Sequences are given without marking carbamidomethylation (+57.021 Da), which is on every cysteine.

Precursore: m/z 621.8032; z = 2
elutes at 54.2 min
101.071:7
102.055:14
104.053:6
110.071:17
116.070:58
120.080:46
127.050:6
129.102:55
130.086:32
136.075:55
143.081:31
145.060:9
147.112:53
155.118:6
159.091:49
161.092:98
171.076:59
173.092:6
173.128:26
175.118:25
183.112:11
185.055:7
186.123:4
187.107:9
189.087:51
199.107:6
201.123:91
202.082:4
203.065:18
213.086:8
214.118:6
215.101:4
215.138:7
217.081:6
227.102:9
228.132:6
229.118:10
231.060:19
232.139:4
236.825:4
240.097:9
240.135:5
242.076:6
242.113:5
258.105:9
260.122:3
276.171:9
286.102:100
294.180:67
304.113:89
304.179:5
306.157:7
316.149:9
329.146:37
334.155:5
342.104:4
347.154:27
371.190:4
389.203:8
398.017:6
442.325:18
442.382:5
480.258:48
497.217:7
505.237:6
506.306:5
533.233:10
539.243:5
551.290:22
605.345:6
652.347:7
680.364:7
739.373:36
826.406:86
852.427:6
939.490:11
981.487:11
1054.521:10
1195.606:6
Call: TSDISSTAWFK (99%)
Chemical formula: C56H83N13O19
Matched intensity: 70%
Backbone bonds with an ion: 9 of 10
Source protein: Methyl-accepting chemotaxis protein (HMPREF9195_00648, A0AA87THF8)
Position in protein: 120-130
Neutral mass: 1241.592 Da
Order taken from the database: T1-S2
Fragment annotation:
147.112: y1+
294.180: y2+
480.258: y3+
551.290: y4+
652.347: y5+
739.373: y6+
826.406: y7+
939.490: y8+
1054.521: y9+
189.087: b2+
304.113: b3+
129.102: y1-H2O+
130.086: y1-NH3+
276.171: y2-H2O+
171.076: b2-H2O+
286.102: b3-H2O+
161.092: a2+
173.092: int(TA)
173.128: int(IS-CO)
183.112: int(IS-H2O)
185.055: int(SD-H2O)
201.123: int(IS)
203.065: int(SD)
229.118: int(DI)
242.113: int(STA-H2O)
260.122: int(STA)
306.157: int(WF-CO)
316.149: int(SDI)
334.155: int(WF)
347.154: int(SSTA)
389.203: int(ISST)
120.080: Imm-F
159.091: Imm-W

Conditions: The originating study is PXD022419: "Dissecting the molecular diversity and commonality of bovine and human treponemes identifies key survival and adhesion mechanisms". Conditions of this sample: material: cell pellet. Peptides were generated by digestion with trypsin. Instrument | Q Exactive.